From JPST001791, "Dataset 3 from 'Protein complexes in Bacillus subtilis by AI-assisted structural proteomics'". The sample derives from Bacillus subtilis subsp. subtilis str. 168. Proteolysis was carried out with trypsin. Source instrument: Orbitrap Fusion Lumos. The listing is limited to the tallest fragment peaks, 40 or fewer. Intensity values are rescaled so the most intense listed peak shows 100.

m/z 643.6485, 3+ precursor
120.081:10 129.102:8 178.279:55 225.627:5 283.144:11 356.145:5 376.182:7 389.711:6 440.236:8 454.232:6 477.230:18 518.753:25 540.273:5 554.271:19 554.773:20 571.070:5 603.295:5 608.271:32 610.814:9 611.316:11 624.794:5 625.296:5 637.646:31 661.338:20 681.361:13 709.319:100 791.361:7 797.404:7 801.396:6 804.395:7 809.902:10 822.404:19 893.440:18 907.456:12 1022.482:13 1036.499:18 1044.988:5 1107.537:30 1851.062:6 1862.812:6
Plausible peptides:
1) FYKIEPEEALTMTNDK: secure, 99%
Mods: none
Elemental formula: C86H133N19O29S
Theoretical neutral mass: 1927.9237 Da
Error: -0.0 ppm
Bonds covered: 10 of 15
Protein: Uncharacterized protein YabN (yabN, P37556)
Species: Bacillus subtilis
Observed mass: 1927.924 Da
Matched peaks: {"376.18": "y3", "477.23": "y4", "608.27": "y5", "709.32": "y6", "822.40": "y7", "893.44": "y8", "1022.48": "y9", "624.79": "y11(2+)", "809.90": "y14(2+)", "540.27": "y14(3+)", "681.36": "b5", "389.71": "b6(2+)", "907.46": "b7", "454.23": "b7(2+)", "1036.50": "b8", "518.75": "b8(2+)", "1107.54": "b9", "554.27": "b9(2+)", "610.81": "b10(2+)", "661.34": "b11(2+)", "129.10": "y1-H2O", "804.40": "y7-H2O", "801.40": "y14-NH3(2+)", "283.14": "a2", "637.65": "precursor-H2O(3+)", "356.15": "internal EPE", "120.08": "immonium F", "554.77": "b9(2+) 13C", "611.32": "b10(2+) 13C", "625.30": "y11(2+) 13C"}